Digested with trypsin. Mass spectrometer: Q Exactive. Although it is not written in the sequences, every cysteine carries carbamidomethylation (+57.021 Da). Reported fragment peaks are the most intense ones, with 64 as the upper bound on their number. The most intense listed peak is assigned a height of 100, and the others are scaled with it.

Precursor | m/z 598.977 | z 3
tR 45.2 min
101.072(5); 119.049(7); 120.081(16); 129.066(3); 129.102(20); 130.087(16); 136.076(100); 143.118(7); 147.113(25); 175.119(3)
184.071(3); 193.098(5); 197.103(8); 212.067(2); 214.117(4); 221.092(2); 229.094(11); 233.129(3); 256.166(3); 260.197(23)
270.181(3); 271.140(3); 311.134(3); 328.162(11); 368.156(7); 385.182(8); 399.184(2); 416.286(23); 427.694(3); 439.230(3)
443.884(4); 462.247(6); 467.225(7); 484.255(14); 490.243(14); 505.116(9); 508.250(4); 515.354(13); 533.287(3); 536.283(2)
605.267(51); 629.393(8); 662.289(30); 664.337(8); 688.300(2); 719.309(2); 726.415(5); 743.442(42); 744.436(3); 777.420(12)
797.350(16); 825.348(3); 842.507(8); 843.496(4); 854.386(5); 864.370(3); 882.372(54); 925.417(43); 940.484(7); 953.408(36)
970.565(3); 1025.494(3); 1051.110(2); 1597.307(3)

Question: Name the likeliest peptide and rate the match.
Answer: GRFEDGYGAVNNVGVIK
Match probability: 0.99

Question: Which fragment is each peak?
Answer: y1 +K 147.11, y2 +I 260.20, y4 +GV 416.29, y5 +V 515.35, y6 +N 629.39, y7 +N 743.44, y8 +V 842.51, y10 +GA 970.57, b4 490.24, b5 +D 605.27, b6 +G 662.29, b7 +Y 825.35, b8 +G 882.37, b9 +A 953.41, y1-H2O 129.10, y1-NH3 130.09, y7-NH3 726.42, b2-NH3 197.10, b8-H2O 864.37, a4 462.25, a9 925.42, internal GA-CO 101.07, internal GA 129.07, internal GY-CO 193.10, internal VN 214.12, internal GY 221.09, internal NN 229.09, internal VGV 256.17, internal GVI 270.18, internal NVG 271.14, internal VNN 328.16, internal NNVG 385.18, imm F 120.08, imm Y 136.08